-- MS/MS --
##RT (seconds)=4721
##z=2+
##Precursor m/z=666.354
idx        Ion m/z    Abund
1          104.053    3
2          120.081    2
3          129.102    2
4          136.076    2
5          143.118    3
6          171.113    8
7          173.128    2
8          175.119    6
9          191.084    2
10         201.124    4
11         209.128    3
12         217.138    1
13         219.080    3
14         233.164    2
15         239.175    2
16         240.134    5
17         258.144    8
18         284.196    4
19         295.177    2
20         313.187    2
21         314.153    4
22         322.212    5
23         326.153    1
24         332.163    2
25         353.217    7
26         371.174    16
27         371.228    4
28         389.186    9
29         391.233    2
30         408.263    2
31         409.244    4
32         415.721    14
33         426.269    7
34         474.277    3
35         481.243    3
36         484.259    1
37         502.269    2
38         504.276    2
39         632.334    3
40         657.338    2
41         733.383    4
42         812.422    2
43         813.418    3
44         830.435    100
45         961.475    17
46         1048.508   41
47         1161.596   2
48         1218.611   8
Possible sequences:
  IGISMPTQSLER [99%]
Molecular formula: C56H98N16O19S
Calculated monoisotopic mass: 1330.6915 Da
Bond coverage: 9 of 11
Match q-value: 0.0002
Residues whose order the peaks leave open: S9-E11
Peak labels:
ion	m/z
immonium M	104.05
a2	143.12
b2	171.11
internal-IS-CO	173.13
y1	175.12
internal-SM-CO	191.08
internal-IS	201.12
internal-SM	219.08
internal-GIS-H2O	240.13
internal-GIS	258.14
b3	284.20
internal-ISM-H2O	314.15
internal-ISM	332.16
b4-H2O	353.22
b4	371.23
internal-GISM	389.19
y7++	415.72
a5	474.28
y8++	481.24
b5-H2O	484.26
b5	502.27
y4	504.28
y5	632.33
y6	733.38
y7-H2O	812.42
y7	830.44
y8	961.48
y9	1048.51
y10	1161.60
y11	1218.61

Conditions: enzyme=trypsin.